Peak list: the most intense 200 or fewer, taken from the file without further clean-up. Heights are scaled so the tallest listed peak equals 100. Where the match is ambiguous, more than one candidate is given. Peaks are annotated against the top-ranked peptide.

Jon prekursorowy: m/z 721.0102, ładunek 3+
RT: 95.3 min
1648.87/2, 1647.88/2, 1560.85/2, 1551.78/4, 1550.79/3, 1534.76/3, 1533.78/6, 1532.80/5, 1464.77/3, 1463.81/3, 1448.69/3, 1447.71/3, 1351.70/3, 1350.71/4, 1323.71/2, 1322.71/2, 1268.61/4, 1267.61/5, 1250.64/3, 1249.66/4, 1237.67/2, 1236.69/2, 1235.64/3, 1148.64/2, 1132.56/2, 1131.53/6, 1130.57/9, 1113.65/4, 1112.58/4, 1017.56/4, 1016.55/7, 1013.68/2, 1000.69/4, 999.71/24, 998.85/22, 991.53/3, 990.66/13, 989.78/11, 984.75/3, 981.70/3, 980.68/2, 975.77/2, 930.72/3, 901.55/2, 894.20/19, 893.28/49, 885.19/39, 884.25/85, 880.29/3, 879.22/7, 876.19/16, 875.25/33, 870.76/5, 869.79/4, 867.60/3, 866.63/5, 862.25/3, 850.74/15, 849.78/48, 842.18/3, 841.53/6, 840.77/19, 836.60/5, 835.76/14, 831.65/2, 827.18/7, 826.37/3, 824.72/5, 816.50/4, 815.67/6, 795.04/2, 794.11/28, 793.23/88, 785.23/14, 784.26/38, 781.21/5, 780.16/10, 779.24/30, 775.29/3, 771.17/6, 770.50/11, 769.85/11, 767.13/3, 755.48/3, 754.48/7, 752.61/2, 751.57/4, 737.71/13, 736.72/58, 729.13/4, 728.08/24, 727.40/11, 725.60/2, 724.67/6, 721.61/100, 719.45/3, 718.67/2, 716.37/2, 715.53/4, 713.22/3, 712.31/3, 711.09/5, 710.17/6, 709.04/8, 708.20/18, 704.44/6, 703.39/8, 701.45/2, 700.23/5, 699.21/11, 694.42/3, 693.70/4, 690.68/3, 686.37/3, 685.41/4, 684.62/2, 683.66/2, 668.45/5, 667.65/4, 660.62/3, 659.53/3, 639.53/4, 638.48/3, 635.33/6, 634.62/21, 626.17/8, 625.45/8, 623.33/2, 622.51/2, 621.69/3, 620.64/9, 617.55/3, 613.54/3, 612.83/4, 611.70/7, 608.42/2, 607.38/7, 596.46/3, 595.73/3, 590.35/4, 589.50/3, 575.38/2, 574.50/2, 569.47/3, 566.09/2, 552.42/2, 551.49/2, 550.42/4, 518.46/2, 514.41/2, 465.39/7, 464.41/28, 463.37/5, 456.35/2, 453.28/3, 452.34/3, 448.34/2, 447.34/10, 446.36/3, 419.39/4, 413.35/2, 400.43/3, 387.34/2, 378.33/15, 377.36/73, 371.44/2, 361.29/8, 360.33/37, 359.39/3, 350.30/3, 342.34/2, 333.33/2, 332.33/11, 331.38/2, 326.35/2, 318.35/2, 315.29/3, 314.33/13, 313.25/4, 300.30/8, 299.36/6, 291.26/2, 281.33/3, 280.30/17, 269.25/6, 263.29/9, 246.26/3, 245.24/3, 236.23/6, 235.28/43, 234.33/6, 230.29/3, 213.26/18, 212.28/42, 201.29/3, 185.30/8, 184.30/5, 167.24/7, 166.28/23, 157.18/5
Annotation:
| m/z | ion |
|---|---|
| 793.23 | b14^2 |
| 884.25 | b16-H2O^2 |
| 377.36 | y3 |
| 736.72 | b13^2 |
| 893.28 | b16^2 |
| 849.78 | b15^2 |
| 235.28 | b2 |
| 784.26 | b14-H2O^2 |
| 360.33 | y3-NH3 |
| 464.41 | y4 |
| 166.28 | y1 |
| 998.85 | b18^2 |
| 634.62 | b11^2 |
| 840.77 | b15-H2O^2 |
| 708.20 | b12^2 |
| 280.30 | y2 |
| 378.33 | y3 13C |
| 727.40 | b13-H2O^2 |
| 332.33 | b3-H2O |
| 699.21 | b12-H2O^2 |
| 989.78 | b18-H2O^2 |
| 447.34 | y4-NH3 |
| 263.29 | y2-NH3 |
| 1130.57 | b10 |
| 361.29 | y3-NH3 13C |
| 625.45 | b11-H2O^2 |
| 1016.55 | b9 |
| 465.39 | y4 13C |
| 607.38 | b6 |
| 754.48 | b7 |
| 1131.53 | b10 13C |
| 1267.61 | b11 |
| 463.37 | b4 |
| 550.42 | b5 |
| 1017.56 | b9 13C |
| 1268.61 | b11 13C |
| 350.30 | b3 |
| 755.48 | b7 13C |
| 448.34 | y4-NH3 13C |
| 901.55 | b8 |
| 608.42 | b6 13C |
Putative IDs:
- HPDLSGFFDNHFGLISPNF (prob. 99%)
Precursor mass error: +1.1 ppm
Share of listed intensity explained: 46%
Cleavages seen: 17 of 18
Neutral mass: 2160.009 Da
Cleavage: one end was not made by the enzyme
Order not shown by the fragments: H1-P2

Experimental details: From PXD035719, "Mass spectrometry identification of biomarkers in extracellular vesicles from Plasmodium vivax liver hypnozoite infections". The sample: material: plasma extracellular vesicles. Proteolysis was carried out with trypsin. Instrument: Orbitrap Fusion Lumos, HCD. The fragment scans are low resolution (about ±0.5 m/z).